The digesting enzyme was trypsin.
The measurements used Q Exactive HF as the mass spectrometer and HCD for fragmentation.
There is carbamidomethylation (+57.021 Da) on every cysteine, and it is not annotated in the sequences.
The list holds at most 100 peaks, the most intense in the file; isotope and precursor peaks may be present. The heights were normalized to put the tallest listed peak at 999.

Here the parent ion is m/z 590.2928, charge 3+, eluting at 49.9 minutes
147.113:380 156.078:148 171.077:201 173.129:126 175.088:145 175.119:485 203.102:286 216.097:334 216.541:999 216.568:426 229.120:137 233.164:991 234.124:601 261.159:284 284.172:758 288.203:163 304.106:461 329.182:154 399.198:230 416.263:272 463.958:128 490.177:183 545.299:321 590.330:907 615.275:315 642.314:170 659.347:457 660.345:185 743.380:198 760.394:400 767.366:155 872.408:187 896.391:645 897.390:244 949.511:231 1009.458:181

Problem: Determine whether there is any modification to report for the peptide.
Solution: No, none.

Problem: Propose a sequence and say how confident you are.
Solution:
1. NFFRDTDLTNEQIR (prob. 0.99)

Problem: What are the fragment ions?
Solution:
- b7, 896.391
- a2, 234.124
- y1, 175.119
- y5, 659.347
- y6, 760.394
- y4, 545.299
- y3, 416.263
- b7 13C, 897.390
- y5 13C, 660.345
- y5-NH3, 642.314
- y2, 288.203
- int LTN, 329.182

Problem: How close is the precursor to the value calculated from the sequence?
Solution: The m/z should be 590.2919 in theory, so the error is +1.4 ppm.

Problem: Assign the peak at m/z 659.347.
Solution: m/z 659.347: y5, the last 5 residues (NEQIR), charge 1+.

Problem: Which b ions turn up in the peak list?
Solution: b7.